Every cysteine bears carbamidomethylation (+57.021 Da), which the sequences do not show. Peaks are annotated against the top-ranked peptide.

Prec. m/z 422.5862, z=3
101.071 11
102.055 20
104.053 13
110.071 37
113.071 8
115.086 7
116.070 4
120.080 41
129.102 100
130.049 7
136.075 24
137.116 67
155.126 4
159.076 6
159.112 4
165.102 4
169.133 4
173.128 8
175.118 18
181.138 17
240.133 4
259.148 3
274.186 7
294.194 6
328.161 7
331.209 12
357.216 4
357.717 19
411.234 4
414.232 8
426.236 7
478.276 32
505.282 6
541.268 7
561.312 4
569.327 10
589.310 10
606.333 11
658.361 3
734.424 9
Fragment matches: y1 +R (175.118), y2 +V (274.186), y3 +G (331.209), y4 +F (478.276), y5 +Q (606.333), y6 +K (734.424), y8++ +FQ (505.282), y9++ +K (569.327), b2++ +KK (129.102), y5-NH3 (589.310), Imm-Q (101.071), Imm-F (120.080)
Candidate sequences:
#1 KKFQKQFGVR (0.99)
Share of listed intensity explained: 47%
Bonds covered: 8 of 9
Source protein: Eukaryotic translation initiation factor 3 subunit D (EIF3D, O15371)
Position in protein: 138-147

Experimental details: The sample analysed here came from Homo sapiens. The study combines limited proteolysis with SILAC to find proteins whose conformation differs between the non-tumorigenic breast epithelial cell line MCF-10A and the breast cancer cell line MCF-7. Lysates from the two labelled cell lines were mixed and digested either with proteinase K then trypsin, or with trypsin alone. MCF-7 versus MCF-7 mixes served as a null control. The sample: material: cell lysate; method: SILAC, Q Exactive; silac pair: MCF-10A vs MCF-7. Fragmentation | HCD.